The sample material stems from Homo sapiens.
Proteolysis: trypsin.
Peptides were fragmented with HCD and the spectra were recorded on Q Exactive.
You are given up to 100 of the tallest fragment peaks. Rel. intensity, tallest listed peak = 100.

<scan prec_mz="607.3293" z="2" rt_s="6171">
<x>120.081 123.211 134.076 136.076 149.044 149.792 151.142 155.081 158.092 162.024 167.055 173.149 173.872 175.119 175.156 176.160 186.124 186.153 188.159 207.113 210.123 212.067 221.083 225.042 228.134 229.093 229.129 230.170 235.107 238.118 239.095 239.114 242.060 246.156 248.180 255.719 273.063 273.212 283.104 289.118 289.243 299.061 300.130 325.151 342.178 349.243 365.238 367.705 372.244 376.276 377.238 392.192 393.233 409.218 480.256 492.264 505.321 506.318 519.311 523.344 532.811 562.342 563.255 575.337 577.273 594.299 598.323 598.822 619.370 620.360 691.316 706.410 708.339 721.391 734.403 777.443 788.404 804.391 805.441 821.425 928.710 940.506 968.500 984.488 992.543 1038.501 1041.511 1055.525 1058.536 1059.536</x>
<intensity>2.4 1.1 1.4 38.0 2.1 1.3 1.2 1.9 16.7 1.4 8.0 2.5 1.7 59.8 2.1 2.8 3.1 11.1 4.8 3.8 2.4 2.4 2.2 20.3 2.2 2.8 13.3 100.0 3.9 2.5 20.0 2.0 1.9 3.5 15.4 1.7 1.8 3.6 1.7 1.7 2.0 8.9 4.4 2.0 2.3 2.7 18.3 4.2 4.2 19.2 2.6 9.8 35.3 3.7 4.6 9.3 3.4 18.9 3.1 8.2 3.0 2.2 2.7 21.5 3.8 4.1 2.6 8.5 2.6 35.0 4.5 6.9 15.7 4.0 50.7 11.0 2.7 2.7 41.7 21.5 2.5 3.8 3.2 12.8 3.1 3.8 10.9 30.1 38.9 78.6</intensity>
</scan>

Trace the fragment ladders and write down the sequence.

The neutral mass of the precursor (m/z 607.3293, 2+) is 1212.644 Da.

y fragments, read from the C-terminus, starting with one water and one proton (19.018):
y1 175.119: +156.101 = R
y2 246.156: +71.037 = A
y3 409.218: +163.062 = Y
y4 480.256: +71.038 = A
y5 594.299: +114.043 = N
y6 708.339: +114.040 = N
y7 821.425: +113.086 = L/I
Gap from the last y ion to MH+: 392.23 = Y with the terminal +229.16

b ladder, read from the N-terminal end, beginning with a proton (1.007):
b1 393.233: +392.226 = Y with the terminal +229.16
b2 506.318: +113.085 = L/I
b3 620.360: +114.042 = N
b4 734.403: +114.043 = N
b5 805.441: +71.038 = A
b6 968.500: +163.059 = Y
From the final b ion to the full peptide (MH+, water subtracted): 227.14 = a gap consistent with A + R, or L/I + N, or Q + V

[+229.1629]-YLNNAYAR matches; calculated mass 1212.645 Da. The steps do not tell L from I, so the letters chosen there are not shown by the ladders.

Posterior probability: 99%
Explained peaks:
- y1, 175.119
- y2, 246.156
- y3, 409.218
- y4, 480.256
- y5, 594.299
- y6, 708.339
- y7, 821.425
- b1, 393.233
- b2, 506.318
- b3, 620.360
- b4, 734.403
- b5, 805.441
- b6, 968.500
- y1-17, 158.092
- y2-17, 229.129
- y3-17, 392.192
- y5-17, 577.273
- y6-17, 691.316
- a1, 365.238
- a4, 706.410
- a5, 777.443
- a6, 940.506
- parent-18^2, 598.323
- parent-17^2, 598.822
- int. AY-28, 207.113
- int. LN, 228.134
- int. NN, 229.093
- int. AY, 235.107
- int. NNA, 300.130
- int. LNN, 342.178
- Imm-Y, 136.076
- intact tag, 230.170